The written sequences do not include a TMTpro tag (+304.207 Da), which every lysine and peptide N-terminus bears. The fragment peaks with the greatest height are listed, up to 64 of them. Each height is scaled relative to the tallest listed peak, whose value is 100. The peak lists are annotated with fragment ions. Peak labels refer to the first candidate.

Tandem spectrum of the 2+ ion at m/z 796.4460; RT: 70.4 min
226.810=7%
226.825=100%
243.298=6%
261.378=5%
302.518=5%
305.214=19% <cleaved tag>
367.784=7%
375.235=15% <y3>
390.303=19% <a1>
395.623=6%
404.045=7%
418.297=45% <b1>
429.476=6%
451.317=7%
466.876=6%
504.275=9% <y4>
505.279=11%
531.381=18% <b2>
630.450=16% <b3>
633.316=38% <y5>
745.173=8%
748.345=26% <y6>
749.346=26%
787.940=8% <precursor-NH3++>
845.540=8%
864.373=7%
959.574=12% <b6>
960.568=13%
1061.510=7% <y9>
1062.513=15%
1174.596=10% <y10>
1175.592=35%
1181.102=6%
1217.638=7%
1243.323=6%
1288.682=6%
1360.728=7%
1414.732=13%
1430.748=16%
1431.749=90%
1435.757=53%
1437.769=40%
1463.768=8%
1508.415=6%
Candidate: ILVVDDEESIR
Assignment confidence: 99%
Alternatives: none close
Modified residues: only the fixed ones
Mass error: -0.9 ppm
Share of listed intensity explained: 31%
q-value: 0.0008
Neutral mass: 1590.877 Da
Residues the ladder does not order: V4-D5, S9-R11

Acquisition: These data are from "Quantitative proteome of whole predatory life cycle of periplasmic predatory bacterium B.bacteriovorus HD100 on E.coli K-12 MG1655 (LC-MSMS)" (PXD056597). The sample was taken from Bdellovibrio bacteriovorus HD100. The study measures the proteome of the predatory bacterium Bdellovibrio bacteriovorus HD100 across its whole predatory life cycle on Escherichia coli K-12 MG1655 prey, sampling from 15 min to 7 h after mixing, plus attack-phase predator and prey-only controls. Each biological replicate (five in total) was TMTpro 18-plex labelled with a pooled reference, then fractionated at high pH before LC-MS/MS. Experimental condition: strain: HD100 and K-12 MG1655; material: cell pellet; genotype: wild type; medium: Ca/HEPES buffer. Peptides were generated by digestion with trypsin. Measured on Orbitrap Fusion Lumos.